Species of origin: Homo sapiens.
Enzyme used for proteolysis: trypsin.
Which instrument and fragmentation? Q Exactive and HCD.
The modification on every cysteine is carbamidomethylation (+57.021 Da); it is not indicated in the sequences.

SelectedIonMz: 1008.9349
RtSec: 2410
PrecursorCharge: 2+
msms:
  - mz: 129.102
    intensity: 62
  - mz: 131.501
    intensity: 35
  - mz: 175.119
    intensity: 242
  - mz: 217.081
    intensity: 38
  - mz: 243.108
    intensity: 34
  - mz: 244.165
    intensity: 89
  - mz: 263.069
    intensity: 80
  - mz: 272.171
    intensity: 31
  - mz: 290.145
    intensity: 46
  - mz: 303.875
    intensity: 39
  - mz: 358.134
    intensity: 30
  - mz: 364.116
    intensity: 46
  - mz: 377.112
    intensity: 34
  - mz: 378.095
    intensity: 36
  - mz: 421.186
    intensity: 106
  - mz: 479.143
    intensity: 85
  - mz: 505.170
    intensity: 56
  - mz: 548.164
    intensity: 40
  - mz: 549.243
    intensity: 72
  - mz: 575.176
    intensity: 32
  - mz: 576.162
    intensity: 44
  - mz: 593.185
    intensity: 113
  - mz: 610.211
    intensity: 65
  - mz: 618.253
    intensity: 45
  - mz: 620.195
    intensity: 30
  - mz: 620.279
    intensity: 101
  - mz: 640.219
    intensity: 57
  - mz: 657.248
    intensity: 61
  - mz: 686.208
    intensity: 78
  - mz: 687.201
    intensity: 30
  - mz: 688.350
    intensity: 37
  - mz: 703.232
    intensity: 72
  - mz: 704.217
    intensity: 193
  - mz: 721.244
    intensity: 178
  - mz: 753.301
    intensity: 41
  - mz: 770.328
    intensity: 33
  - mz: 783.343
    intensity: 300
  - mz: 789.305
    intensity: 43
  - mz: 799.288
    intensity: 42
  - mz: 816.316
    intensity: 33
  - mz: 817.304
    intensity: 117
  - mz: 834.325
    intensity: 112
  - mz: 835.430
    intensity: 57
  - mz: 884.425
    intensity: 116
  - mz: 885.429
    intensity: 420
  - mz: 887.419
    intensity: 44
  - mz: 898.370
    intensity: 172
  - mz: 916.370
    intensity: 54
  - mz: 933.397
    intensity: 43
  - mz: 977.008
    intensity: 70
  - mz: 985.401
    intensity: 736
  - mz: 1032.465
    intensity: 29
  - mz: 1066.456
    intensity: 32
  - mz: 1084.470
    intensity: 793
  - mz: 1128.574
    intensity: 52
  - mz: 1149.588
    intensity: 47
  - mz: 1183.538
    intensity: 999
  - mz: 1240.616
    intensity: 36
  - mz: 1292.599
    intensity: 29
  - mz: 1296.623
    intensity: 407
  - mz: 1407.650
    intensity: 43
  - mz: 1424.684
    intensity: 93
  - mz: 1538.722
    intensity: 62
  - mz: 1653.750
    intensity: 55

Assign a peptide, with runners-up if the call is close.
- TDM(ox)DNQIVVSDYAQMDR | secure

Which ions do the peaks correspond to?
1183.538 is y(10), 1084.470 is y(9), 985.401 is y(8), 1296.623 is y(11), 783.343 is y(6), 175.119 is y(1), 704.217 is b(6)-NH3, 721.244 is b(6), 898.370 is y(7), 817.304 is b(7)-NH3, 593.185 is b(5), 834.325 is b(7), 421.186 is y(3), 620.279 is y(5), 1424.684 is y(12), 479.143 is b(4), 263.069 is internal DM(ox), 549.243 is y(4), 703.232 is b(6)-H2O, 1538.722 is y(13), 657.248 is b(6)-CH4SO, 505.170 is internal M(ox)DNQ, 1653.750 is y(14), 916.370 is b(8)-NH3, 364.116 is b(3), 290.145 is y(2), 576.162 is b(5)-NH3, 933.397 is b(8), 1407.650 is y(12)-NH3, 217.081 is b(2), 378.095 is internal DM(ox)D, 243.108 is internal NQ, 377.112 is internal M(ox)DN, 816.316 is b(7)-H2O, 770.328 is b(7)-CH4SO, 575.176 is b(5)-H2O, 1066.456 is y(9)-H2O, 358.134 is internal DNQ, 1032.465 is b(9)

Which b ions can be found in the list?
b2, b3, b4, b5, b6, b7, b8 and b9.

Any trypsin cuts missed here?
Missed sites: 0.